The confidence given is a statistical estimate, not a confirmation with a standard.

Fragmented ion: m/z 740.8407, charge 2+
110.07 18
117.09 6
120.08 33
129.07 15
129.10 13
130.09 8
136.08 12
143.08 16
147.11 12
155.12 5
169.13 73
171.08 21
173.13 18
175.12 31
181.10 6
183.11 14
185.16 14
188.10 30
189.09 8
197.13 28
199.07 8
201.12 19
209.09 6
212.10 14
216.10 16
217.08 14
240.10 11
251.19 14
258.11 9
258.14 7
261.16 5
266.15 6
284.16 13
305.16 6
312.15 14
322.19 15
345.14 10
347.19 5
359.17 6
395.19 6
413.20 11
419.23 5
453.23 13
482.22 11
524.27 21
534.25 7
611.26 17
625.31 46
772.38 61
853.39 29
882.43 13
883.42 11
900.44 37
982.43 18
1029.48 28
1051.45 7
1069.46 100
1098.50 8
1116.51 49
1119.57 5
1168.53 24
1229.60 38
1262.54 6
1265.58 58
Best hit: NTPVSEIEEC(cam)FR
Confidence: firm, 99%
Other candidates: none close
Modified residues: carbamidomethylation on C10
Theoretical neutral mass: 1479.6664 Da
Intensity explained: 36%
Backbone bonds with an ion: 9 of 11
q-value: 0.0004
Protein: V-type proton ATPase subunit F (LOC118268252, A0A2H1W7V9)
Position in protein: 46-57
Taxon: Spodoptera frugiperda
Precursor neutral mass: 1479.667 Da
Ions assigned: Imm-F 120.08 | y1 175.12 | a2 188.10 | b2-NH3 199.07 | b2 216.10 | int PVS-H2O 266.15 | int PVS 284.16 | y2-NH3 305.16 | y2 322.19 | b4-NH3 395.19 | int PVSE 413.20 | y3 482.22 | y4 611.26 | y6 853.39 | y7 982.43 | y8-H2O 1051.45 | y8 1069.46 | y9 1168.53 | y10 1265.58

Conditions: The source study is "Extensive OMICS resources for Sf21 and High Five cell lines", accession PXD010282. Organisms in this study: Spodoptera frugiperda and Trichoplusia ni. Sample details: strain: Sf21; material: cells; extract: tryptic peptides, high pH reversed-phase prefractionated; method: MaxQuant Andromeda peak list, HCD FTMS. Proteins were cut into peptides with trypsin. The peak lists were processed by MaxQuant, which moves fragments of known charge to their 1+ m/z.